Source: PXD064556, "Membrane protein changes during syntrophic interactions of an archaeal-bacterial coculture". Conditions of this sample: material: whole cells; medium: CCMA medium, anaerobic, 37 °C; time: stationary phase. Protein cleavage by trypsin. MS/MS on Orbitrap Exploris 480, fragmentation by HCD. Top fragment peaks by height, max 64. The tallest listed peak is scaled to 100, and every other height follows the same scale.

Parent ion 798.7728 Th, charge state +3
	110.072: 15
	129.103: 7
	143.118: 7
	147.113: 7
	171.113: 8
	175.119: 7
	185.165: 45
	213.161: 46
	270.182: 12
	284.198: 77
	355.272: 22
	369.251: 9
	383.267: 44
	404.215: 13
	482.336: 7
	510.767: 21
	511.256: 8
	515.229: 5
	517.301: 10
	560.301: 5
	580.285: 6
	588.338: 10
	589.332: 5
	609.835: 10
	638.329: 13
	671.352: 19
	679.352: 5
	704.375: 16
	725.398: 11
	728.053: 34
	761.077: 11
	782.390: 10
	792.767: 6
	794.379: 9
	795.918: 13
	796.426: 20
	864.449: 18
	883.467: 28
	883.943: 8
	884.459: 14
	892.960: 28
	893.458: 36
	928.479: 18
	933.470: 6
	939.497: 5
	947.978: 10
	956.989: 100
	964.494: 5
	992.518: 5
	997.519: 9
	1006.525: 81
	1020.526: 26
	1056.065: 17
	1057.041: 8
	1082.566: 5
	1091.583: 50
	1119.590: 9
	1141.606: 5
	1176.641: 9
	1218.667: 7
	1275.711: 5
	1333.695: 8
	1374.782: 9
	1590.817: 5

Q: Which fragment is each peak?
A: 110.072: imm. H | 129.103: y1-18 | 143.118: int. VA-28 | 147.113: y1 | 171.113: int. VA | 185.165: a2 | 213.161: b2 | 270.182: int. VAV | 284.198: b3 | 355.272: a4 | 369.251: int. VAVV | 383.267: b4 | 404.215: y4 | 482.336: b5 | 510.767: y10^2+ | 517.301: y5 | 560.301: y11^2+ | 588.338: y6 | 609.835: y12^2+ | 704.375: y22^3+ | 725.398: y7 | 728.053: y23^3+ | 761.077: y24^3+ | 792.767: prec-18^3+ | 795.918: y16^2+ | 796.426: y16^2+ isotope | 864.449: y17^2+ | 883.467: y9 | 892.960: y18^2+ | 893.458: y18^2+ isotope | 928.479: y19^2+ | 947.978: y20-18^2+ | 956.989: y20^2+ | 997.519: y21-18^2+ | 1006.525: y21^2+ | 1020.526: y10 | 1056.065: y22^2+ | 1082.566: y23-18^2+ | 1091.583: y23^2+ | 1119.590: y11 | 1176.641: b13 | 1218.667: y12 | 1275.711: b14 | 1333.695: y13 | 1374.782: b15 | 1590.817: y16

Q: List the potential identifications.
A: IVAVVGAGHSAVDVVHSAHALGAEK
ID confidence: very high